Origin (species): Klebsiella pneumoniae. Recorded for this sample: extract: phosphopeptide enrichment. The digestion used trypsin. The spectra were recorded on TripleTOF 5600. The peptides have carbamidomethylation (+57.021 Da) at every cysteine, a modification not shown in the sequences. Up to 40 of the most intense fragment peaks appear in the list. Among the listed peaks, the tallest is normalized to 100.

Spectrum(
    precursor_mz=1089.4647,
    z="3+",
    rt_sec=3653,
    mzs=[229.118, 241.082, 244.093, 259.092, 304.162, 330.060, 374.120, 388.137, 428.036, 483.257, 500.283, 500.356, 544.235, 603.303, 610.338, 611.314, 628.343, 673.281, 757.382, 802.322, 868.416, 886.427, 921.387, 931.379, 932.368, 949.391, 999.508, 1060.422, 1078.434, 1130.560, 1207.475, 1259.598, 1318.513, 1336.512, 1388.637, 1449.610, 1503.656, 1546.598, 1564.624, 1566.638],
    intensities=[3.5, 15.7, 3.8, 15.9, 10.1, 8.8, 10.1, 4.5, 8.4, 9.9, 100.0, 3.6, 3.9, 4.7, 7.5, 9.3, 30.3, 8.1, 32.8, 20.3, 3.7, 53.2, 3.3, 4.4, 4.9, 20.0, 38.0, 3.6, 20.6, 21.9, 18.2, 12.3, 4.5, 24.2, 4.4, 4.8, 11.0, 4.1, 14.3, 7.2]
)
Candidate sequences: {"EREEEEFEEELDAQDEEMLEEQPVER": "99%"}
Elemental formula: C134H204N34O59S; Precursor error: -0.2 ppm; Cleavages seen: 19 of 25; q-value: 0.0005; Stretches of unproven order: E1-E4, A13-Q14, P23-V24, E25-R26
Assignments:
ion	m/z
y4	500.283
y7	886.427
y8	999.508
y6	757.382
y5	628.343
b10	1336.512
y9	1130.560
b8	1078.434
b6	802.322
b7	949.391
b9	1207.475
EE internal	259.092
EE-H2O internal	241.082
b12	1564.624
y10	1259.598
y12	1503.656
y2	304.162
DEE internal	374.120
y4-NH3	483.257
y5-NH3	611.314
b5	673.281
y5-H2O	610.338
b7-NH3	932.368
b11	1449.610
b10-H2O	1318.513
EEE internal	388.137
b7-H2O	931.379
y11	1388.637
b12-H2O	1546.598
b4	544.235
QD internal	244.093
y7-H2O	868.416
b8-H2O	1060.422
LD internal	229.118